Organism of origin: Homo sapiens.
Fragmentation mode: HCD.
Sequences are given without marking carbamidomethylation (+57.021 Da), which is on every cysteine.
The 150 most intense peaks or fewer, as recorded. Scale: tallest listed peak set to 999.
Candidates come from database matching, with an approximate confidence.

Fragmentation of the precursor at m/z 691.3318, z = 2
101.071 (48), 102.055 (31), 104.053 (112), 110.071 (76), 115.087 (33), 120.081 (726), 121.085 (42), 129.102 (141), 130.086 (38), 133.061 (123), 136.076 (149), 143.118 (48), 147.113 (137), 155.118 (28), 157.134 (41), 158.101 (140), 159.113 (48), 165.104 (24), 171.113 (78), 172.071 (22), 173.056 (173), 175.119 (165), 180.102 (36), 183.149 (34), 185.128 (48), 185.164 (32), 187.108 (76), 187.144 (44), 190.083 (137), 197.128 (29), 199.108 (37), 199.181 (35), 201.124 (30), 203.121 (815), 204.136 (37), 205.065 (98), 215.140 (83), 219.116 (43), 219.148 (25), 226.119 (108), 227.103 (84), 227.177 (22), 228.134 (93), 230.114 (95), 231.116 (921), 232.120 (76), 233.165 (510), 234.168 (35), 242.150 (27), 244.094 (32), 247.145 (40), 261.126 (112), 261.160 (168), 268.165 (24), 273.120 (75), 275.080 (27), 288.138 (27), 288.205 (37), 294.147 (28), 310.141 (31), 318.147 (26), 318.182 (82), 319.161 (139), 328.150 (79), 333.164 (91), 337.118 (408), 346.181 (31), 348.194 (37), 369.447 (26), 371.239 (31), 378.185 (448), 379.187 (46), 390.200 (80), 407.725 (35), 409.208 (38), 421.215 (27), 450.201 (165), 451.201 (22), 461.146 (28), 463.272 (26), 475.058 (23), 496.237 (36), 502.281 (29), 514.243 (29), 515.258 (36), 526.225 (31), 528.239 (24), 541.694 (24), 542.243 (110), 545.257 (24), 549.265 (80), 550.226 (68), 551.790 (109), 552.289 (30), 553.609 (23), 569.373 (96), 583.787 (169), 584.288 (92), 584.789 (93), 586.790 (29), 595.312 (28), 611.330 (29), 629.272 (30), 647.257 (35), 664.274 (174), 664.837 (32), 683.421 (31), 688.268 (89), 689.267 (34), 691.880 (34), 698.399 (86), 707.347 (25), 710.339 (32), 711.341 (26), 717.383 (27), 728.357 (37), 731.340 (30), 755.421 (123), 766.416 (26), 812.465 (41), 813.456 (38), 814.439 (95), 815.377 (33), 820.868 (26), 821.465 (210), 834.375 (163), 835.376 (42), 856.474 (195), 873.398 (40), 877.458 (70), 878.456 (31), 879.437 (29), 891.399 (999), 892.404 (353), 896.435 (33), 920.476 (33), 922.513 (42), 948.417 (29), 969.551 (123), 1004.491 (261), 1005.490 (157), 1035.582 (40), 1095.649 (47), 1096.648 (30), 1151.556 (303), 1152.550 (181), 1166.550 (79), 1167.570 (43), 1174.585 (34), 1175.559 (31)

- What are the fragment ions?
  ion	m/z
y1 +K	147.113
y2 +G	204.136
y3 +N[Deamidated]	319.161
y4 +A	390.200
y5 +C	550.226
y6 +N	664.274
y8 +GI	834.375
y9 +G	891.399
y10 +I	1004.491
y11 +F	1151.556
b2 +MV	231.116
b3 +F	378.185
y1-18	129.102
y1-17	130.086
y2-17	187.108
y6-17	647.257
b8-18	814.439
a2	203.121
internal IG-28	143.118
internal IG	171.113
internal N[Deamidated]G	173.056
internal VF-28	219.148
internal IN	228.134
internal FI-28	233.165
internal AN[Deamidated]G	244.094
internal VF	247.145
internal FI	261.160
internal NC	275.080
internal FIG	318.182
internal NCAN[Deamidated]	461.146
imm. M	104.053
imm. F	120.081
imm. F M+1	121.085
b2 M+1	232.120
internal FI-28 M+1	234.168
b3 M+1	379.187
y8 M+1	835.376
y9 M+1	892.404
y10 M+1	1005.490
y11 M+1	1152.550

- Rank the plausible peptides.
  {"MVFIGGINCAN[Deamidated]GK": "secure"}